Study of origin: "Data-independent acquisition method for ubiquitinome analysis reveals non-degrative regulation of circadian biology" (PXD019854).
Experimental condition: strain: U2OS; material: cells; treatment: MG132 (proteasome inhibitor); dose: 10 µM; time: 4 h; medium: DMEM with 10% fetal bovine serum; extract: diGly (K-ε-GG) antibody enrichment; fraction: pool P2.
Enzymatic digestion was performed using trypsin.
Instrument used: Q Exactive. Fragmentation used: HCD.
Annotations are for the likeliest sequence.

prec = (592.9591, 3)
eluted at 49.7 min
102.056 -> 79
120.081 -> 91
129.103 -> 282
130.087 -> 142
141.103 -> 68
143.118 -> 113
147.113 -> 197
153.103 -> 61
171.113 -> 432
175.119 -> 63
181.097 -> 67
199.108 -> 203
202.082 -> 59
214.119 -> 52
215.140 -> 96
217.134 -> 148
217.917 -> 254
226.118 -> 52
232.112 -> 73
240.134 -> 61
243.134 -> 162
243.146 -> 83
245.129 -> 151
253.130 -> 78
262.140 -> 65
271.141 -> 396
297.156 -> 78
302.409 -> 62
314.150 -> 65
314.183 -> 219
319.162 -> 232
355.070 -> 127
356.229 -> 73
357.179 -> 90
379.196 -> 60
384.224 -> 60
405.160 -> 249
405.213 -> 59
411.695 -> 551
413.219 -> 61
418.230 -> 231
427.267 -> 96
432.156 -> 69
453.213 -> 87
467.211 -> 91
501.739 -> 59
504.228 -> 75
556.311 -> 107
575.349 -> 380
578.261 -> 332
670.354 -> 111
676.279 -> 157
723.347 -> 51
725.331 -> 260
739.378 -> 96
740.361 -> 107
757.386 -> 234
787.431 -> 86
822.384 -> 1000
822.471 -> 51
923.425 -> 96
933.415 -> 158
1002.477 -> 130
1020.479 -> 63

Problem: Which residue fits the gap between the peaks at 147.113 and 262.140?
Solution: The residue matching the gap of 115.027 is aspartate (D), residue mass 115.027.

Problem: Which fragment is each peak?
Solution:
* 147.113 = y1 +K
* 262.140 = y2 +D
* 319.162 = y3 +G
* 418.230 = y4 +V
* 578.261 = y5 +C(cam)
* 725.331 = y6 +F
* 822.384 = y7 +P
* 411.695 = y7++
* 923.425 = y8 +T
* 1020.479 = y9 +P
* 314.183 = b2 +AK(gg)
* 427.267 = b3 +I
* 556.311 = b4 +E
* 670.354 = b5 +N
* 757.386 = b6 +S
* 379.196 = b6++
* 129.103 = y1-H2O
* 130.087 = y1-NH3
* 453.213 = y8-H2O++
* 1002.477 = y9-H2O
* 501.739 = y9-H2O++
* 723.347 = y13-H2O++
* 297.156 = b2-NH3
* 739.378 = b6-H2O
* 740.361 = b6-NH3
* 171.113 = int(PT-CO)
* 181.097 = int(PT-H2O)
* 199.108 = int(PT)
* 202.082 = int(NS)
* 215.140 = int(IE-CO)
* 217.134 = int(PF-CO)
* 243.134 = int(IE)
* 245.129 = int(PF)
* 356.229 = int(K(gg)I)
* 357.179 = int(IEN)
* 405.160 = int(PFC(cam))
* 432.156 = int(C(cam)VGD)
* 504.228 = int(PFC(cam)V)
* 676.279 = int(PFC(cam)VGD)
* 102.056 = imm(E)
* 120.081 = imm(F)

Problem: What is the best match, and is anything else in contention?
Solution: AK(gg)IENSPTPFC(cam)VGDK
Conf.: confident, 99%

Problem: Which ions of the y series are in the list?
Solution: y1, y2, y3, y4, y5, y6, y7, y8 and y9.

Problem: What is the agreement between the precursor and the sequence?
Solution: The theoretical m/z is 592.9577, which gives an error of +2.4 ppm.